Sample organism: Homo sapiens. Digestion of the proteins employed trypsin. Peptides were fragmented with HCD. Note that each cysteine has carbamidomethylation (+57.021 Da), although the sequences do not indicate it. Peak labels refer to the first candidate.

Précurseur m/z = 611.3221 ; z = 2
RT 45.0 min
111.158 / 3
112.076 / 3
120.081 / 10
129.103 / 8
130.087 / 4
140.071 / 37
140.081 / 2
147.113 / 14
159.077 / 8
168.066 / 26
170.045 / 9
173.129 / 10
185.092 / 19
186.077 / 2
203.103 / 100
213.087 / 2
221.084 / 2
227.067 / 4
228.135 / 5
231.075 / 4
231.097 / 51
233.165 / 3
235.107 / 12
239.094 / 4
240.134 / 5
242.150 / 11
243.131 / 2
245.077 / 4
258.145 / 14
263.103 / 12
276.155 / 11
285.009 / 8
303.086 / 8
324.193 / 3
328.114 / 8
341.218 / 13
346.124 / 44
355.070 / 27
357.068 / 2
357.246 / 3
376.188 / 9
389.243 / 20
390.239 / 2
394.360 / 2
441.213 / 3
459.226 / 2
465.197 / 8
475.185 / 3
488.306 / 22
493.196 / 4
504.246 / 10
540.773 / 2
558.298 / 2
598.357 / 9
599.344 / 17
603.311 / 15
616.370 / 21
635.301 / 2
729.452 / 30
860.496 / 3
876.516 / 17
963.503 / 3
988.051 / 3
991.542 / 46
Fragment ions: y1 +K 147.113 | y2 +E 276.155 | y3 +I 389.243 | y4 +V 488.306 | y5 +Q 616.370 | y6 +I 729.452 | y7 +F 876.516 | y8 +D 991.542 | b2 +TE 231.097 | b3 +D 346.124 | b4 +F 493.196 | y1-18 129.103 | y1-17 130.087 | y2-18 258.145 | y5-18 598.357 | y5-17 599.344 | b2-18 213.087 | b3-18 328.114 | b4-18 475.185 | a2 203.103 | a4 465.197 | internal-ED-18 227.067 | internal-QV 228.135 | internal-DF-28 235.107 | internal-IQ 242.150 | internal-IE 243.131 | internal-ED 245.077 | internal-DF 263.103 | internal-IQV 341.218 | internal-DFI 376.188 | internal-DFIQ 504.246 | Imm-F 120.081
Suggested sequence: TEDFIQVIEK (high, 99%)
Mods: none; Formula: C55H88N12O19; Intensity explained: 70%; Source protein: Serine/threonine-protein kinase PLK4 (PLK4, O00444); Location: 736-745; Organism: Homo sapiens; Neutral mass: 1220.630 Da; Stretches of unproven order: T1-E2